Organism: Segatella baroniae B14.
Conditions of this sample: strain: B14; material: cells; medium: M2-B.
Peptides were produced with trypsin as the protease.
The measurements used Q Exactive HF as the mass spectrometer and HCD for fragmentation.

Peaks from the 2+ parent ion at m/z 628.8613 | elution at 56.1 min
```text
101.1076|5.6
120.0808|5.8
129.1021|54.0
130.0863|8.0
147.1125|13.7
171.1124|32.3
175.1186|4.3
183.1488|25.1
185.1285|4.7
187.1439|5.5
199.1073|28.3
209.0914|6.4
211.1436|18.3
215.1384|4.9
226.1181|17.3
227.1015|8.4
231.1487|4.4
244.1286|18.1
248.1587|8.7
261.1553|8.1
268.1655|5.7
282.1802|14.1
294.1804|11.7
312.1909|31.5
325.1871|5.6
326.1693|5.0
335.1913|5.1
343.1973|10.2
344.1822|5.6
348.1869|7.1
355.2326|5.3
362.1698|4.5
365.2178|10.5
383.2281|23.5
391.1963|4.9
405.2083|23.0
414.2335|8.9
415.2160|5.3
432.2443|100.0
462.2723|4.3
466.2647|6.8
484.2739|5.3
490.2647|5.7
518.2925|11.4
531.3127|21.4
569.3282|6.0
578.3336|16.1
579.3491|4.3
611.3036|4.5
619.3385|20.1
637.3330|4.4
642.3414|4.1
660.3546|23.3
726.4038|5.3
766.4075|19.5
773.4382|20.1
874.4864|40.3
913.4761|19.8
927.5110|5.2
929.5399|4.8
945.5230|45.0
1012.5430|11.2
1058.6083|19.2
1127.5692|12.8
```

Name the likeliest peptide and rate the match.
TPLATIEVPSTK (confidence 0.90)

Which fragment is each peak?
101.1076 -> K immonium; 129.1021 -> y1-H2O+; 130.0863 -> y1-NH3+; 147.1125 -> y1+; 171.1124 -> a2+; 183.1488 -> int PL-CO; 185.1285 -> int LA; 187.1439 -> int TI-CO; 199.1073 -> b2+; 211.1436 -> int PL; 215.1384 -> int TI; 248.1587 -> y2+; 282.1802 -> int PLA; 294.1804 -> b3-H2O+; 312.1909 -> b3+; 326.1693 -> int EVP; 335.1913 -> y3+; 344.1822 -> int TIE; 355.2326 -> a4+; 365.2178 -> b4-H2O+; 383.2281 -> b4+; 414.2335 -> y4-H2O+; 415.2160 -> y4-NH3+; 432.2443 -> y4+; 466.2647 -> b5-H2O+; 484.2739 -> b5+; 531.3127 -> y5+; 569.3282 -> y11-H2O++; 578.3336 -> y11++; 579.3491 -> b6-H2O+; 642.3414 -> y6-H2O+; 660.3546 -> y6+; 726.4038 -> b7+; 773.4382 -> y7+; 874.4864 -> y8+; 927.5110 -> y9-H2O+; 945.5230 -> y9+; 1058.6083 -> y10+
Probably mixed in: KDVFFTIGSNK [z=2] - 244.1286 -> b2+; 261.1553 -> y2+; 343.1973 -> b3+; 348.1869 -> y3+; 405.2083 -> y4+; 490.2647 -> b4+; 518.2925 -> y5+; 619.3385 -> y6+; 637.3330 -> b5+; 766.4075 -> y7+; 913.4761 -> y8+; 1012.5430 -> y9+; 1127.5692 -> y10+